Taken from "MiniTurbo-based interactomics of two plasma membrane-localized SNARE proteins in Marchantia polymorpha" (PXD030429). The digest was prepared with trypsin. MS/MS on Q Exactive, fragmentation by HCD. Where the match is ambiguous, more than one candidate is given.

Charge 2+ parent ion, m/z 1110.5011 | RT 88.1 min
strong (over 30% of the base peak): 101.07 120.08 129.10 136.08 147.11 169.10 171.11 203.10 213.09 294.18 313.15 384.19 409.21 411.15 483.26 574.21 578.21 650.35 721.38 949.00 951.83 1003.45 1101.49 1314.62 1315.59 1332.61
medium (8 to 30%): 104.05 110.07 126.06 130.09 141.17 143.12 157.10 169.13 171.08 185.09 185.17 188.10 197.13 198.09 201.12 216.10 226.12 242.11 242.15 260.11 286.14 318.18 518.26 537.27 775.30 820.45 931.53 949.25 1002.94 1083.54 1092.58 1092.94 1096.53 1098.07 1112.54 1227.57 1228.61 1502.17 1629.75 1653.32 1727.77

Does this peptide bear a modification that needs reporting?
Nope.

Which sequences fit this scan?
QSPDYSDISDYEVALQDFK (0.99)

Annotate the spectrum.
101.07	a1+
120.08	immonium F
129.10	y1-H2O+
130.09	y1-NH3+
136.08	immonium Y
147.11	y1+
188.10	a2+
198.09	b2-H2O+
216.10	b2+
294.18	y2+
313.15	b3+
409.21	y3+
411.15	b4-NH3+
537.27	y4+
574.21	b5-NH3+
578.21	internal PDYSD
650.35	y5+
721.38	y6+
775.30	b7-H2O+
820.45	y7+
1002.94	y17++
1003.45	y17++ isotope
1101.49	prec-H2O++
1227.57	y10+
1314.62	y11+
1629.75	y14+

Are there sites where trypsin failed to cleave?
Missed sites: 0.

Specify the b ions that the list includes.
b2 and b3.